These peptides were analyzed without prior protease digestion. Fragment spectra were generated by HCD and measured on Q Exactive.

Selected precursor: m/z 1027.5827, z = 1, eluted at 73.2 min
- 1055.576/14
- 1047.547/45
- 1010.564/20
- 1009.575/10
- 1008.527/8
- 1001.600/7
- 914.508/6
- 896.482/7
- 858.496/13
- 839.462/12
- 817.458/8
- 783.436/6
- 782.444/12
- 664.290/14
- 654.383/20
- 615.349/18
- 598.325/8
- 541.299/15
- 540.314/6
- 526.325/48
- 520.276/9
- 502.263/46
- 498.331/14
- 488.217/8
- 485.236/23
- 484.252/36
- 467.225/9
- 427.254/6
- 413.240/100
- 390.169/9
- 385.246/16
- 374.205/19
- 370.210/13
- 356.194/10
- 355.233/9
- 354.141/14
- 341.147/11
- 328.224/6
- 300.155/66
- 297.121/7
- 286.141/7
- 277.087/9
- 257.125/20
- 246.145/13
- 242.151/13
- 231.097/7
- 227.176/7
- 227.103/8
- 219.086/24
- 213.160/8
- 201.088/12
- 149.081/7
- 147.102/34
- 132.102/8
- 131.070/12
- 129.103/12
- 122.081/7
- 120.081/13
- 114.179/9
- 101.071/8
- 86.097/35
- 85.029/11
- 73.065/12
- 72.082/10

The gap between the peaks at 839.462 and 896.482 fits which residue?
Gap of 57.020 observed, consistent with residue mass 57.021 for glycine (G).

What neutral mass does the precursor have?
The value is 1026.575 Da, the product of (m/z − 1.00728) and 1.

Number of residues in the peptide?
Length: 10 residues.

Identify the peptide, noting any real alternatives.
1. AEVLIQQGGL: 99%

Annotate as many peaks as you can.
72.082 -> imm(V), 86.097 -> imm(L/I), 101.071 -> imm(Q), 132.102 -> y(1), 201.088 -> b(2), 213.160 -> internal VL, 227.176 -> internal LI, 242.151 -> internal IQ, 246.145 -> y(3), 257.125 -> internal QQ, 300.155 -> b(3), 355.233 -> internal LIQ, 356.194 -> y(4)-18, 370.210 -> internal IQQ, 374.205 -> y(4), 385.246 -> a(4), 413.240 -> b(4), 485.236 -> y(5)-17, 498.331 -> a(5), 502.263 -> y(5), 526.325 -> b(5), 598.325 -> y(6)-17, 615.349 -> y(6), 654.383 -> b(6), 782.444 -> b(7), 839.462 -> b(8), 896.482 -> b(9), 1009.575 -> precursor-18

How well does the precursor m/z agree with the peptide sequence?
The calculated m/z is 1027.5782, so the error is +4.3 ppm.

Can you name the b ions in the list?
b2, b3, b4, b5, b6, b7, b8 and b9.